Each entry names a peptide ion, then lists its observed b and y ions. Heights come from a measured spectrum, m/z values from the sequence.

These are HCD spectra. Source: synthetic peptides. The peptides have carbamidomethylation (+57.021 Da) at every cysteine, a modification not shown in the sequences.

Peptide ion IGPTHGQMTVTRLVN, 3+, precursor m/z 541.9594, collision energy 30
(133.061 3132) [y1]
(171.113 1467) [b2]
(346.180 431) [b7^2]
(602.362 4250) [y5]
(628.332 1833) [y11^2]
(640.332 1394) [b12^2]
(691.352 1131) [b7]
(696.874 1406) [b13^2]
(701.430 3379) [y6]
(727.383 3237) [y13^2]
(746.409 1160) [b14^2]
(755.893 9999) [y14^2]
(802.478 2224) [y7]
(923.440 732) [b9]
(933.519 946) [y8]
(1061.577 426) [y9]
(1118.599 964) [y10]

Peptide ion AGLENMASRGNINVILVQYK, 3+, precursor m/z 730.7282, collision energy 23
(147.113 323) [y1]
(242.150 1825) [b3]
(371.193 1843) [b4]
(438.235 774) [y3]
(485.235 398) [b5]
(537.303 2849) [y4]
(551.259 3921) [b11^2]
(607.801 2998) [b12^2]
(616.276 616) [b6]
(650.387 4929) [y5]
(664.822 4001) [b13^2]
(714.357 6542) [b14^2]
(752.436 2905) [y13^2]
(763.471 8979) [y6]
(770.899 1509) [b15^2]
(787.954 9638) [y14^2]
(827.441 654) [b16^2]
(853.475 4494) [y15^2]
(862.540 2966) [y7]
(910.496 9999) [y16^2]
(975.017 5732) [y17^2]
(976.583 5000) [y8]
(1101.511 1771) [b11]
(1214.595 785) [b12]

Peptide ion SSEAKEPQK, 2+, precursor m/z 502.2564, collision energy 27
(147.113 6147) [y1]
(175.071 5463) [b2]
(275.171 567) [y2]
(304.114 2961) [b3]
(350.703 1811) [y6^2]
(372.224 9120) [y3]
(375.151 2435) [b4]
(415.224 6181) [y7^2]
(458.740 6318) [y8^2]
(501.267 3772) [y4]
(503.246 1424) [b5]
(629.362 4948) [y5]
(632.289 5502) [b6]
(700.399 9999) [y6]
(729.341 668) [b7]
(829.441 5175) [y7]
(857.400 4755) [b8]
(916.473 521) [y8]

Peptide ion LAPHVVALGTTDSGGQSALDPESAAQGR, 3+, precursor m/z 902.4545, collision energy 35
(175.119 440) [y1]
(185.128 360) [b2]
(232.140 513) [y2]
(360.199 376) [y3]
(408.204 729) [y8^2]
(419.240 578) [b4]
(431.236 790) [y4]
(465.717 60) [y9^2]
(502.273 360) [y5]
(518.309 1166) [b5]
(589.305 1675) [y6]
(617.377 1478) [b6]
(688.414 1228) [b7]
(718.348 511) [y7]
(796.407 146) [b17^2]
(801.498 1023) [b8]
(815.401 9999) [y8]
(858.520 448) [b9]
(930.428 2095) [y9]
(959.567 282) [b10]
(1043.512 1348) [y10]
(1114.549 687) [y11]
(1175.642 156) [b12]
(1201.581 889) [y12]
(1262.674 156) [b13]
(1319.695 113) [b14]
(1329.639 101) [y13]
(1376.717 172) [b15]
(1386.661 88) [y14]
(1443.682 72) [y15]

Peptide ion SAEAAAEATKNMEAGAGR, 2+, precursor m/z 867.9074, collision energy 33
(159.076 3855) [b2]
(175.119 1288) [y1]
(232.140 897) [y2]
(288.119 6049) [b3]
(303.178 258) [y3]
(359.156 5322) [b4]
(360.199 1783) [y4]
(430.193 4492) [b5]
(431.236 3391) [y5]
(467.232 260) [y9^2]
(501.230 2734) [b6]
(517.756 519) [y10^2]
(553.275 1101) [y11^2]
(560.279 1744) [y6]
(617.796 1734) [y12^2]
(630.273 2134) [b7]
(653.314 3589) [y13^2]
(688.833 3200) [y14^2]
(691.319 2824) [y7]
(701.310 889) [b8]
(724.352 4672) [y15^2]
(788.873 2641) [y16^2]
(802.358 485) [b9]
(805.362 7719) [y8]
(824.391 641) [y17^2]
(933.457 5493) [y9]
(1034.505 8944) [y10]
(1044.496 219) [b11]
(1105.542 9999) [y11]
(1175.536 408) [b12]
(1234.584 8046) [y12]
(1304.579 478) [b13]
(1305.622 8236) [y13]
(1376.659 3794) [y14]
(1447.696 1153) [y15]
(1576.738 173) [y16]

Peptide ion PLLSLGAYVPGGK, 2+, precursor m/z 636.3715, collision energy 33
(147.113 1225) [y1]
(204.134 666) [y2]
(211.144 5786) [b2]
(261.156 867) [y3]
(324.228 1296) [b3]
(358.208 9999) [y4]
(411.260 754) [b4]
(457.277 713) [y5]
(531.303 205) [y11^2]
(620.340 455) [y6]
(691.377 460) [y7]
(748.399 1803) [y8]
(815.466 264) [b8]
(861.483 525) [y9]
(948.515 1164) [y10]
(1061.599 1109) [y11]

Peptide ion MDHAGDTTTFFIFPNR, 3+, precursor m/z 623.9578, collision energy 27
(175.119 510) [y1]
(267.145 1378) [y4^2]
(386.215 5239) [y3]
(397.221 532) [y6^2]
(470.756 594) [y7^2]
(533.283 9999) [y4]
(539.219 551) [b10^2]
(646.367 7924) [y5]
(669.295 438) [b12^2]
(728.267 472) [b7]
(793.436 6357) [y6]
(829.315 762) [b8]
(930.362 1146) [b9]
(940.504 1316) [y7]
(1077.431 2820) [b10]
(1224.499 1866) [b11]

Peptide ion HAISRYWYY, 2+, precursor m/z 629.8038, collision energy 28
(182.081 1053) [y1]
(209.103 7763) [b2]
(283.164 131) [b5^2]
(322.187 987) [b3]
(345.145 1343) [y2]
(364.696 304) [b6^2]
(409.219 112) [b4]
(457.735 2939) [b7^2]
(531.224 155) [y3]
(539.267 4763) [b8^2]
(565.320 353) [b5]
(728.384 544) [b6]
(850.388 353) [y5]
(914.463 1832) [b7]
(937.420 3249) [y6]
(1050.504 9999) [y7]
(1077.526 829) [b8]
(1121.542 8324) [y8]

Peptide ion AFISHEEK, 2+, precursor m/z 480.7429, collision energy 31
(147.113 983) [y1]
(219.113 4936) [b2]
(271.632 191) [y4^2]
(276.155 767) [y2]
(315.148 400) [y5^2]
(332.197 377) [b3]
(371.690 2469) [y6^2]
(405.198 924) [y3]
(419.229 208) [b4]
(445.224 2783) [y7^2]
(542.257 2096) [y4]
(556.288 174) [b5]
(629.289 9643) [y5]
(685.330 748) [b6]
(742.373 9999) [y6]
(814.373 418) [b7]
(889.441 1044) [y7]

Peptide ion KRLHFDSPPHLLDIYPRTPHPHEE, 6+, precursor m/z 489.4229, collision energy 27
(148.060 4179) [y1]
(256.111 1209) [y4^2]
(268.177 3112) [b4^2]
(327.847 399) [b8^3]
(341.711 1209) [b5^2]
(399.224 1025) [b6^2]
(405.884 4782) [b10^3]
(414.162 424) [y3]
(421.535 485) [y10^3]
(442.741 2529) [b7^2]
(443.579 2036) [b11^3]
(459.230 2427) [y11^3]
(481.274 701) [b12^3]
(491.267 1948) [b8^2]
(497.572 509) [y12^3]
(511.215 6664) [y4]
(519.616 9999) [b13^3]
(535.267 1535) [y13^3]
(535.346 745) [b4]
(539.793 2966) [b9^2]
(550.268 8715) [y9^2]
(557.311 2459) [b14^3]
(572.962 574) [y14^3]
(608.323 2876) [b10^2]
(618.648 1798) [y15^3]
(631.799 1712) [y10^2]
(683.350 1095) [y17^3]
(688.341 1514) [y11^2]
(712.360 691) [y18^3]
(745.855 2585) [y12^2]
(778.920 679) [b13^2]
(802.397 857) [y13^2]